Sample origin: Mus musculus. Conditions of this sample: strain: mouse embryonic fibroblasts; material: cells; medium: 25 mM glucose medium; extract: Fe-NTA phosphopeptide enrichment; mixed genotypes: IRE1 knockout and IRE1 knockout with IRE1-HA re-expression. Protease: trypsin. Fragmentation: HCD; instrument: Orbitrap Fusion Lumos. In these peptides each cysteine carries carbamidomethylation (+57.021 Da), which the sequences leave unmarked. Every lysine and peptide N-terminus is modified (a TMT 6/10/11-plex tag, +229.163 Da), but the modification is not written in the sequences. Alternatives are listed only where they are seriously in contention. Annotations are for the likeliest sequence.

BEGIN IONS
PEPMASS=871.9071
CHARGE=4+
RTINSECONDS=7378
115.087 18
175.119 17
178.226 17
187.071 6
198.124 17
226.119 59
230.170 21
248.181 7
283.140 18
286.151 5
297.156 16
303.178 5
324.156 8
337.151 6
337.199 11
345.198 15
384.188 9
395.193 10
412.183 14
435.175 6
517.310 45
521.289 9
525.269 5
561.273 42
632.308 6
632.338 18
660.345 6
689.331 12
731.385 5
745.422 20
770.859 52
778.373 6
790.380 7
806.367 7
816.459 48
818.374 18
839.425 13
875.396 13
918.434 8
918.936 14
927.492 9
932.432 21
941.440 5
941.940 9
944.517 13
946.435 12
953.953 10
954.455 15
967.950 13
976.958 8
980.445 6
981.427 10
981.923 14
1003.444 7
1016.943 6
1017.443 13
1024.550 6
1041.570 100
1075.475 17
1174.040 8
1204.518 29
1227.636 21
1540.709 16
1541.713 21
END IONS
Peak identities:
175.119: y1 +R
303.178: y2 +Q
517.310: y4 +TL
632.338: y5 +D
745.422: y6 +L
816.459: y7 +A
944.517: y8 +Q
1041.570: y9 +P
521.289: y9(2+)
1227.636: y11 +GE
345.198: b1 +D
561.273: b3 +TD
632.308: b4 +A
689.331: b5 +G
818.374: b6 +E
875.396: b7 +G
946.435: b8 +A
1075.475: b9 +E
1204.518: b10 +E
981.427: b16(2+)
1016.943: b17(2+) +A
286.151: y2-NH3
927.492: y8-NH3
1024.550: y9-NH3
1540.709: b13-H3PO4
770.859: b13-H3PO4(2+)
932.432: b16-H3PO4(2+)
967.950: b17-H3PO4(2+)
790.380: a6
918.434: a8
187.071: DA internal
198.124: PQ-CO internal
226.119: PQ internal
283.140: PQG internal
297.156: APQ internal
324.156: PPE internal
395.193: PPEA internal
412.183: PQGE internal
435.175: PRT[Phospho] internal
525.269: PQALD internal
230.170: tag ion
981.923: b16(2+) isotope
1017.443: b17(2+) isotope
1541.713: b13-H3PO4 isotope
Possible peptides:
1. DTDAGEGAEEPRT[Phospho]PPEAPQGEPQALDTLQR, 0.99
PTMs: phosphorylation on T13
Theoretical neutral mass: 3483.5994 Da
Precursor mass error: -0.0 ppm
Intensity explained: 82%
Order not fixed by the main ion series: T2-D3, P11-E16, P18-Q19, G20-E21, T27-L28